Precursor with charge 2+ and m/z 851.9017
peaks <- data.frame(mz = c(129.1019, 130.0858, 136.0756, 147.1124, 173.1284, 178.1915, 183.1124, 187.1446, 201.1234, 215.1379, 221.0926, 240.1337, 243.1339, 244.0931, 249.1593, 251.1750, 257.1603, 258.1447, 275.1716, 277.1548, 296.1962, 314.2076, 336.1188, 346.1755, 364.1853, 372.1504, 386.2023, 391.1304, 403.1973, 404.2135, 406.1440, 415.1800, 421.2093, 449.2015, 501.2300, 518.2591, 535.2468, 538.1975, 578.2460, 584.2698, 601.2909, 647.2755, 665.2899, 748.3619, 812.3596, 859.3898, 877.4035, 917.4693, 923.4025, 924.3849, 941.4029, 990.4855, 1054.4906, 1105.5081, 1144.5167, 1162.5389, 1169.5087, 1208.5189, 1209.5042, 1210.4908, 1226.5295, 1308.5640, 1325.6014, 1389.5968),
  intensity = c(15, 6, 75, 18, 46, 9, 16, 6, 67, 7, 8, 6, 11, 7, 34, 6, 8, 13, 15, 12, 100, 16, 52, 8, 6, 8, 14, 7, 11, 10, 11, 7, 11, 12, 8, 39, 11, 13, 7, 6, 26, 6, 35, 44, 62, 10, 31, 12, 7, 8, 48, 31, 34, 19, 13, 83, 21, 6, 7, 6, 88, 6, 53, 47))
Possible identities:
#1 LSIYGDLEFM(ox)NEQK: confident
Molecular formula: C75H115N17O26S
Theoretical neutral mass: 1701.7920 Da
Bond coverage: 12 of 13
Residues the ladder does not order: L1-S2
Assignments: 296.1962 -> b3-H2O, 1226.5295 -> y10, 1162.5389 -> y10-CH4SO, 136.0756 -> imm. Y, 201.1234 -> b2, 812.3596 -> y6, 1325.6014 -> y11-CH4SO, 336.1188 -> internal YGD, 941.4029 -> y7, 1389.5968 -> y11, 173.1284 -> a2, 748.3619 -> y6-CH4SO, 518.2591 -> y4, 665.2899 -> y5, 1054.4906 -> y8, 249.1593 -> internal IY-CO, 990.4855 -> y8-CH4SO, 877.4035 -> y7-CH4SO, 601.2909 -> y5-CH4SO, 1169.5087 -> y9, 1105.5081 -> y9-CH4SO, 147.1124 -> y1, 314.2076 -> b3, 183.1124 -> b2-H2O, 129.1019 -> y1-H2O, 275.1716 -> y2, 386.2023 -> y3-H2O, 538.1975 -> internal EFM(ox)N, 258.1447 -> y2-NH3, 277.1548 -> internal IY, 449.2015 -> internal IYGD, 243.1339 -> internal LE, 421.2093 -> internal SIYG, 404.2135 -> y3, 501.2300 -> y4-NH3, 346.1755 -> internal SIY-H2O, 372.1504 -> internal NEQ, 221.0926 -> internal YG, 257.1603 -> y2-H2O, 924.3849 -> y7-NH3, 415.1800 -> internal GDLE, 391.1304 -> internal M(ox)NE, 923.4025 -> y7-H2O, 244.0931 -> internal NE, 1209.5042 -> y10-NH3, 215.1379 -> internal LE-CO, 1208.5189 -> y10-H2O, 364.1853 -> internal SIY, 647.2755 -> y5-H2O, 130.0858 -> y1-NH3

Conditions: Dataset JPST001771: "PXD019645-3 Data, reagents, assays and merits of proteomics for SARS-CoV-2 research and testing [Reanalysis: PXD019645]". Sample details: material: cells. Digestion: trypsin. Mass spectrometer used: Orbitrap Fusion Lumos.